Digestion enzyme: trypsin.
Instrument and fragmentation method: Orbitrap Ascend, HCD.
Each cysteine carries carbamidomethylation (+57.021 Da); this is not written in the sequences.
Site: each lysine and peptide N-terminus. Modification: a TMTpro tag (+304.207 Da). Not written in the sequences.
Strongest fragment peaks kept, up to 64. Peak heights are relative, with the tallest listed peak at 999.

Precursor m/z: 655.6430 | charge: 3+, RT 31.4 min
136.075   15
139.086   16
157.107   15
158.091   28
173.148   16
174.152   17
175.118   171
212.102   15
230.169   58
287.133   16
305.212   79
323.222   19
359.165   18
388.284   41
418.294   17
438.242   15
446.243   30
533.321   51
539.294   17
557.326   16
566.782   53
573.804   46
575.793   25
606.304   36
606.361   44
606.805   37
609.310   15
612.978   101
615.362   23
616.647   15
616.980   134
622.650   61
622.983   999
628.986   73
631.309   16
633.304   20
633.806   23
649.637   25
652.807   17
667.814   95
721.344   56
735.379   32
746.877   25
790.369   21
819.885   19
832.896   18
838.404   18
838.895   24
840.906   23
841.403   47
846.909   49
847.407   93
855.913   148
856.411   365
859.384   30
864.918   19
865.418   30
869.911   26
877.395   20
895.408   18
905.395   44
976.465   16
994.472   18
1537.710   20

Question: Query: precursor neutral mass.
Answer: By the relation M = (m/z − 1.00728) × 3, M is 1963.907 Da.

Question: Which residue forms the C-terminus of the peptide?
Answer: It is arginine (R).

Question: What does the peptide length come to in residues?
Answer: It has 15 residues.

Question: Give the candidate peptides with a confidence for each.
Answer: LDSDRVSS(ph)ASSTAER, fairly high, 95%

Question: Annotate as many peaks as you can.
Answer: 157.107 y(1)-18; 158.091 y(1)-17; 175.118 y(1); 287.133 y(2)-17; 305.212 whole tag; 359.165 int SDR; 418.294 b(1); 446.243 b(5)(2+); 533.321 b(2); 539.294 b(7)(2+); 566.782 y(11)-98(2+); 573.804 b(8)-98(2+); 622.983 precursor-98(3+); 649.637 precursor-18(3+); 667.814 y(13)-98(2+); 721.344 y(7); 735.379 b(4); 746.877 b(12)-98(2+); 790.369 y(8)-98; 846.909 b(14)-98(2+); 847.407 b(14)-98(2+) M+1; 877.395 y(9)-98; 976.465 y(10)-98

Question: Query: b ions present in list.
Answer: b1, b2, b4, b5 and b7.

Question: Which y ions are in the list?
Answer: y1 and y7.